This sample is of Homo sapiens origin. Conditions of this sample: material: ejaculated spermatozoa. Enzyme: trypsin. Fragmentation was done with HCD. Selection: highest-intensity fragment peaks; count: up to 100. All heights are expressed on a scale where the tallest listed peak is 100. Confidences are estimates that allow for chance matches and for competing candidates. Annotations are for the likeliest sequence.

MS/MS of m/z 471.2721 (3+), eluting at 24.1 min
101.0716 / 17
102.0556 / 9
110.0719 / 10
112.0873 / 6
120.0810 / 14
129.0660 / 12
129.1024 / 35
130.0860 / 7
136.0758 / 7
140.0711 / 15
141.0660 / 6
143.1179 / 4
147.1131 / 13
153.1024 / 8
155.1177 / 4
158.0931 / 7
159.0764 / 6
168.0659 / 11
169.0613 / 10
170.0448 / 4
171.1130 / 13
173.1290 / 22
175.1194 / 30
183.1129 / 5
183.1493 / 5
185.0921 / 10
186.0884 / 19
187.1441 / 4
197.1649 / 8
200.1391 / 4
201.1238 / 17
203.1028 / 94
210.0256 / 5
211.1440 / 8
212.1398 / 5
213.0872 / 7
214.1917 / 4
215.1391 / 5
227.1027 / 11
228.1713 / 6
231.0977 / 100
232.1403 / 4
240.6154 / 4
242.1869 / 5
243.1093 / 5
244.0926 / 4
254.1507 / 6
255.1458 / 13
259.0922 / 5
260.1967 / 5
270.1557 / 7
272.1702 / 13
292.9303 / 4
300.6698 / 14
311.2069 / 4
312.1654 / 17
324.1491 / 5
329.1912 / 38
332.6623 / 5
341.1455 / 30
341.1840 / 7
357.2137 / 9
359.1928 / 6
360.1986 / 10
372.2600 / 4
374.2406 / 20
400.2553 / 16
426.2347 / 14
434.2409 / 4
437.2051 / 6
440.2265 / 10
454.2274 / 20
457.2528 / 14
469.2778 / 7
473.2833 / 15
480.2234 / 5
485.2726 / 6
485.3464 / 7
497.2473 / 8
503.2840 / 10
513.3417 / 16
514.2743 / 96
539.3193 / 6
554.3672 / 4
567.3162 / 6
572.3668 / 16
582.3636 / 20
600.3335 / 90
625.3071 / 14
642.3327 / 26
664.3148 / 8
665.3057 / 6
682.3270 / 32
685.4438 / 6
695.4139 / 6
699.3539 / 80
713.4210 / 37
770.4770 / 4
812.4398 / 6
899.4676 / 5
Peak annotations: {"y1": 175.1194, "y2": 272.1702, "y3": 329.1912, "y4": 457.2528, "y5": 514.2743, "y6": 642.3327, "y7": 699.3539, "y8": 812.4398, "y9": 899.4676, "b2": 242.1869, "b4": 400.2553, "b5": 513.3417, "b8": 770.4770, "y1-NH3": 158.0931, "y2-NH3": 255.1458, "y3-NH3": 312.1654, "y4-NH3": 440.2265, "y5-NH3": 497.2473, "y6-NH3": 625.3071, "y7-NH3": 682.3270, "b3-H2O": 311.2069, "b6-H2O": 582.3636, "b10-H2O++": 469.2778, "a2": 214.1917, "a4": 372.2600, "a5": 485.3464, "internal-GQG": 243.1093, "internal-SAIS": 359.1928, "imm. Q": 101.0716, "imm. R-NH3": 112.0873}
Proposed peptide: KLSAISLGQGQGPR [confident]
Mods: none | Elemental formula: C60H106N20O19 | Error: +0.1 ppm | Bond coverage: 11 of 13 | Protein's organism: Homo sapiens | Measured neutral mass: 1410.794 Da